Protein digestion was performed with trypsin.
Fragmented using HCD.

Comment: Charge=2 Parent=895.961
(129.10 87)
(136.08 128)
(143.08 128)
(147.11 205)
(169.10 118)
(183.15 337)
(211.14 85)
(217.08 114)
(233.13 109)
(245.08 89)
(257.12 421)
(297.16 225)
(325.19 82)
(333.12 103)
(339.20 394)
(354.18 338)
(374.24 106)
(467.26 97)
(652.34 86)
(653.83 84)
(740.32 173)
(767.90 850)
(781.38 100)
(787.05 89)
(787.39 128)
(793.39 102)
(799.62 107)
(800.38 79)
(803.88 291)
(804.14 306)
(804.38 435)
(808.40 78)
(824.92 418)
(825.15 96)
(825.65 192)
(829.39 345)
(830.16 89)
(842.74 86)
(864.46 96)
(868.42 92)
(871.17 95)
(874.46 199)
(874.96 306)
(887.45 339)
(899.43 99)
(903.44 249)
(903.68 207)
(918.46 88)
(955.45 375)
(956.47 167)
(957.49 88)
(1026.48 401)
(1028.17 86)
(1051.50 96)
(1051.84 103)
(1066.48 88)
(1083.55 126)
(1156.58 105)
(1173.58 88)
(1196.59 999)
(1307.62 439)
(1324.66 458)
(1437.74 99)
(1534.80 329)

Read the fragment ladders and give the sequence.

Precursor record: m/z 895.961 | charge 2+ | neutral mass 1789.907 Da.

Here is the y series, read from the C-terminus and starting from water plus a proton (19.018):
y1 147.11: +128.09 = K
y 740.32: +593.21 = a gap (residues unknown)
y 868.42: +128.10 = K
y 955.45: +87.03 = S
y 1026.48: +71.03 = A
y 1196.59: +170.11 = possibly A + V, or G + L/I (order not shown)
y 1324.66: +128.07 = Q
y 1437.74: +113.08 = L/I
y 1534.80: +97.06 = P
Spacing between the final y ion and MH+: 256.11 = a gap consistent with Q + Q

b ions in order from the N-terminus, measured from a proton (1.007):
b 143.08: +142.07 = a gap consistent with A + A
b 257.12: +114.04 = N
b 354.18: +97.06 = P
b 467.26: +113.08 = L/I
b 652.34: +185.08 = possibly A + N, or G + Q (order not shown)

b 652.34 plus y 1196.59 differs from the neutral mass plus two protons by 57.01 = G
b 652.34 plus y 1026.48 differs from the neutral mass plus two protons by 113.10 = L/I

What the steps support is <gap 142.07>NPLQGLASK<gap 593.21>K; they leave the rest open. Read L as L or I.

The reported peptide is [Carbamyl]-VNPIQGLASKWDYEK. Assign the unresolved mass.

[Carbamyl]-V accounts for the 142.07 gap (calc. 142.074).
WDYE accounts for the 593.21 gap (calc. 593.212).
The whole peptide comes to 1789.900 Da, against 1789.907 measured.

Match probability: 99%
Assigned peaks: 129.10 y1-H2O, 136.08 imm(Y), 143.08 b1, 147.11 y1, 183.15 PI-CO internal, 211.14 PI internal, 257.12 b2, 325.19 NPI internal, 339.20 PIQ internal, 354.18 b3, 467.26 b4, 652.34 b6, 653.83 y11-H2O²⁺, 740.32 y5, 767.90 y13²⁺, 824.92 y14²⁺, 868.42 y6, 887.45 precursor-NH3²⁺, 955.45 y7, 1026.48 y8, 1196.59 y10, 1307.62 y11-NH3, 1324.66 y11, 1437.74 y12, 1534.80 y13